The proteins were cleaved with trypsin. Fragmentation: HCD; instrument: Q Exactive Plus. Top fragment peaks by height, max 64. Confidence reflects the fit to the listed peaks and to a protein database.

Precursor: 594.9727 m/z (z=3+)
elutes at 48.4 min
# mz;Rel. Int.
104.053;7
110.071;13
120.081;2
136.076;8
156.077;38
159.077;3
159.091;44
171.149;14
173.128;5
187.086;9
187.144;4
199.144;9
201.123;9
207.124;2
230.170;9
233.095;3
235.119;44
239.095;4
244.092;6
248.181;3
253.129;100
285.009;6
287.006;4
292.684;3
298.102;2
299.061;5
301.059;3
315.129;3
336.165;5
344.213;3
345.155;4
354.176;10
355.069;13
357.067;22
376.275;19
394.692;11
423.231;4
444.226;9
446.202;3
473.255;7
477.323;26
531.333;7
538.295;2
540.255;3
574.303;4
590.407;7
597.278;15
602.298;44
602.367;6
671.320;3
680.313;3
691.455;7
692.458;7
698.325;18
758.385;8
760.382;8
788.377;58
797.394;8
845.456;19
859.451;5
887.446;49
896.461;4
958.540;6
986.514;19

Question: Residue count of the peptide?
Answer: Its length is 13 residues.

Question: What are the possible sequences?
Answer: [TMT6plex]-NEEWVVVTGWTPH [very strong]

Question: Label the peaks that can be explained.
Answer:
253.129	y2
788.377	b4
887.446	b5
602.298	b3
159.091	W immonium
235.119	y2-H2O
156.077	y1
986.514	b6
698.325	y6
597.278	y5
171.149	VV-CO internal
110.071	H immonium
354.176	y3
230.170	intact tag
199.144	VV internal
444.226	VTGW internal
201.123	VT internal
760.382	a4
797.394	y7
473.255	b2
859.451	a5
336.165	y3-H2O
173.128	VT-CO internal
896.461	y8
345.155	TGW internal
574.303	a3
540.255	y4
680.313	y6-H2O
159.077	TG internal
446.202	TGWT internal
344.213	b1

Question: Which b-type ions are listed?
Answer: b1, b2, b3, b4, b5 and b6.

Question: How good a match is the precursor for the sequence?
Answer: By calculation the m/z is 594.9719, which means an error of +1.3 ppm.

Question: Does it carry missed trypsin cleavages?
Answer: Missed sites: 0.

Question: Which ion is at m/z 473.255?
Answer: The identity of the m/z 473.255 peak is b2: the first 2 residues (NE), charge 1+.